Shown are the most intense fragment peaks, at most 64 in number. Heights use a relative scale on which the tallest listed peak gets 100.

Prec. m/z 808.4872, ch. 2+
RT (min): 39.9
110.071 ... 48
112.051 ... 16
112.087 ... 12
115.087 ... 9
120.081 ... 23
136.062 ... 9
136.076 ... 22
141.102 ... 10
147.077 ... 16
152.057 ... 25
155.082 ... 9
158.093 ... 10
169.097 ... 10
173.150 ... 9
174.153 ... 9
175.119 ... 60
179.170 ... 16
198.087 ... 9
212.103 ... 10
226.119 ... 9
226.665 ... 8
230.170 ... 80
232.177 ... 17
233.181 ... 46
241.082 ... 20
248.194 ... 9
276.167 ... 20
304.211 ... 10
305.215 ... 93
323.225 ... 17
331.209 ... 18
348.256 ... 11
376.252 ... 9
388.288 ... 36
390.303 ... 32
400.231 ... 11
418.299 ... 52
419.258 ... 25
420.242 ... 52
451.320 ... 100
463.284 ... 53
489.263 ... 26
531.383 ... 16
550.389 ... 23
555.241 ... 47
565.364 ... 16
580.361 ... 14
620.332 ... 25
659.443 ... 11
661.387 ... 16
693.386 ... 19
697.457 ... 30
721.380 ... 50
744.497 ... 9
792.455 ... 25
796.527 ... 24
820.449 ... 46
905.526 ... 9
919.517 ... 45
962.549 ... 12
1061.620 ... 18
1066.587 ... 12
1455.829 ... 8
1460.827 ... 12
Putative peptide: [+304.2071]-NSNTVVFVK[+304.2071]
Certainty: 0.99
Modifications: a TMTpro tag on the N-terminus and a TMTpro tag on K9; Formula: C61[13C]14H124N14[15N]4O20; Calculated mass: 1614.9590 Da; Error: +0.5 ppm; Matched intensity: 36%; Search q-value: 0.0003; Organism: Homo sapiens
Identified fragments:
110.071 ... 48 ?
112.051 ... 16 ?
112.087 ... 12 ?
115.087 ... 9 ?
120.081 ... 23 Imm-F
136.062 ... 9 ?
136.076 ... 22 ?
141.102 ... 10 ?
147.077 ... 16 ?
152.057 ... 25 ?
155.082 ... 9 ?
158.093 ... 10 ?
169.097 ... 10 ?
173.150 ... 9 ?
174.153 ... 9 ?
175.119 ... 60 ?
179.170 ... 16 ?
198.087 ... 9 ?
212.103 ... 10 ?
226.119 ... 9 ?
226.665 ... 8 ?
230.170 ... 80 ?
232.177 ... 17 ?
233.181 ... 46 ?
241.082 ... 20 ?
248.194 ... 9 ?
276.167 ... 20 ?
304.211 ... 10 ?
305.215 ... 93 whole tag
323.225 ... 17 ?
331.209 ... 18 ?
348.256 ... 11 ?
376.252 ... 9 ?
388.288 ... 36 ?
390.303 ... 32 ?
400.231 ... 11 ?
418.299 ... 52 ?
419.258 ... 25 b1
420.242 ... 52 ?
451.320 ... 100 y1
463.284 ... 53 ?
489.263 ... 26 b2-17
531.383 ... 16 ?
550.389 ... 23 y2
555.241 ... 47 ?
565.364 ... 16 ?
580.361 ... 14 ?
620.332 ... 25 b3
659.443 ... 11 ?
661.387 ... 16 ?
693.386 ... 19 a4
697.457 ... 30 y3
721.380 ... 50 b4
744.497 ... 9 ?
792.455 ... 25 a5
796.527 ... 24 y4
820.449 ... 46 b5
905.526 ... 9 ?
919.517 ... 45 b6
962.549 ... 12 ?
1061.620 ... 18 ?
1066.587 ... 12 b7
1455.829 ... 8 ?
1460.827 ... 12 ?

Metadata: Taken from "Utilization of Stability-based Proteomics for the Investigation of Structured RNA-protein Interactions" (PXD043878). Material from Homo sapiens was analysed. Conditions of this sample: strain: LNCaP; material: nuclear lysate. Proteolytic enzyme: trypsin. Setup: Orbitrap Exploris 480, HCD.